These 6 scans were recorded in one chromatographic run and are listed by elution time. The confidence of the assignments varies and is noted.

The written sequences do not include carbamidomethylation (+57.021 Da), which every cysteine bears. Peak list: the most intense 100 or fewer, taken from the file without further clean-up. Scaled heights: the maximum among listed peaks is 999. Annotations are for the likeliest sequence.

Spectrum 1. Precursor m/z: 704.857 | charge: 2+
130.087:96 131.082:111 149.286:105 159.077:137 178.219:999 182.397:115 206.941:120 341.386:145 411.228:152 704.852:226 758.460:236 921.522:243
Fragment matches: 130.087 -> y1-NH3, 131.082 -> a2, 159.077 -> b2, 758.460 -> y5, 921.522 -> y6
Sequences that fit:
#1 SAEEAYK(gg)QQIK (85%)
Calculated monoisotopic mass: 1407.6994 Da

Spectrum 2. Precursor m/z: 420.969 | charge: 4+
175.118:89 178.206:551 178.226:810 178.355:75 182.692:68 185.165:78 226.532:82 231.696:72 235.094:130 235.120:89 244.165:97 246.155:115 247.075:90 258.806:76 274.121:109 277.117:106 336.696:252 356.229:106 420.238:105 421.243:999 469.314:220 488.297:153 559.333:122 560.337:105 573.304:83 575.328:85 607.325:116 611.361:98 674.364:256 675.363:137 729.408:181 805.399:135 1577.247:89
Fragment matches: 175.118 -> y1, 246.155 -> y2, 356.229 -> b3, 469.314 -> b4, 488.297 -> y3, 559.333 -> y4, 674.364 -> y5, 675.363 -> y5 isotope, 805.399 -> y6
Sequences that fit:
#1 KVQIFEMMDAK(gg)AR (99%)
Calculated monoisotopic mass: 1679.8487 Da

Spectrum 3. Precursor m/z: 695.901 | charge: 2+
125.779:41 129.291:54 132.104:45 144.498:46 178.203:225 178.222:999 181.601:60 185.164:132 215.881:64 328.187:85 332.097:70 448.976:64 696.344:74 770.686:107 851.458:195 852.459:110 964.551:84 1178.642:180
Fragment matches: 185.164 -> a2, 328.187 -> b3, 851.458 -> y6, 852.459 -> y6 isotope, 964.551 -> y7, 1178.642 -> y9
Sequences that fit:
#1 IVDVIGEK(gg)IYK (75%)
#2 IVDVIGEKIYK(gg) (15%)
The doubt is over which residue is modified.

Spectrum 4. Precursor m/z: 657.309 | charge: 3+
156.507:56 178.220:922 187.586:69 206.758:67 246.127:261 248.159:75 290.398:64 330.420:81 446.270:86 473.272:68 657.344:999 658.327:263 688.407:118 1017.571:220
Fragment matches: 246.127 -> a2, 446.270 -> y4, 688.407 -> y5, 1017.571 -> y8
Sequences that fit:
#1 CLECGDAFSLEK(gg)SLAR (60%)

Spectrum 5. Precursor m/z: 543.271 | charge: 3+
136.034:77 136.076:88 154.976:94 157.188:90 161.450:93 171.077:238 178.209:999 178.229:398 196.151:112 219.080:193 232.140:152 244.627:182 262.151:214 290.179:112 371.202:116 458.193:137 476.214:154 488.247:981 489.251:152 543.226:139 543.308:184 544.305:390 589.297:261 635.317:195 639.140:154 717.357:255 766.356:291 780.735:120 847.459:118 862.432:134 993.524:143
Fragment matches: 219.080 -> a2, 244.627 -> y4 2+, 262.151 -> y2, 488.247 -> y4, 489.251 -> internal LMFP, 635.317 -> y5, 766.356 -> y6
Sequences that fit:
#1 DMFK(gg)LLMFPESR (90%)
Calculated monoisotopic mass: 1626.7898 Da

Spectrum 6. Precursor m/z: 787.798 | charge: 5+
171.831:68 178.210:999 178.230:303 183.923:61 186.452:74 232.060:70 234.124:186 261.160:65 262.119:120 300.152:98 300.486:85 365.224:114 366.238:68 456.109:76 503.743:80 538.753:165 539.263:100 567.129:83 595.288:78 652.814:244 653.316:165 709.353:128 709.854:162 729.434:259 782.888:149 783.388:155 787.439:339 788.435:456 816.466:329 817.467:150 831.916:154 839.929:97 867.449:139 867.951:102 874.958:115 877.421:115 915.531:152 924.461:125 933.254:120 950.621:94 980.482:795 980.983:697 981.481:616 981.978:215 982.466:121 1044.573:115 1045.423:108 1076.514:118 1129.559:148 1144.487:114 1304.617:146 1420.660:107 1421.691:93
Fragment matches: 234.124 -> a2, 261.160 -> internal IF, 262.119 -> b2, 365.224 -> y6 2+, 538.753 -> b10 2+, 595.288 -> b11 2+, 652.814 -> b12 2+, 653.316 -> b12 2+ isotope, 709.353 -> b13 2+, 709.854 -> b13 2+ isotope, 729.434 -> y6, 782.888 -> b14 2+, 783.388 -> b14 2+ isotope, 816.466 -> y7, 817.467 -> y7 isotope, 831.916 -> y13 2+, 867.449 -> y14 2+, 867.951 -> y14 2+ isotope, 874.958 -> b16 2+, 877.421 -> b8, 915.531 -> y8, 980.482 -> y16 2+, 980.983 -> y16 2+ isotope, 981.481 -> y16 2+ 2nd isotope, 981.978 -> y16 2+ 3rd isotope, 1044.573 -> y9, 1076.514 -> b10, 1129.559 -> y19 2+, 1304.617 -> b12, 1420.660 -> y12
Sequences that fit:
#1 NFSGKDDIQALDIFLANLPEAK(gg)CSEEVSPMQLIK (90%)
Calculated monoisotopic mass: 3933.9492 Da

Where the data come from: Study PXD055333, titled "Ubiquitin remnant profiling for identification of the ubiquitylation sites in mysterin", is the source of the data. Taxon: Homo sapiens. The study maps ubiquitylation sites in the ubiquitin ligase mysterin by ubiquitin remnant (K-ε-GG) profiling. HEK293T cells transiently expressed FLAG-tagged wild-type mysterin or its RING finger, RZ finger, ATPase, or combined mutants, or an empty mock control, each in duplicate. Recorded for this sample: strain: HEK293T; material: cells; genotype: mysterin RING finger mutant (H4014N) overexpression; extract: K-ε-GG ubiquitin remnant peptide enrichment. The peptides result from digestion with trypsin. Spectra from Orbitrap Fusion Lumos, fragmentation method HCD.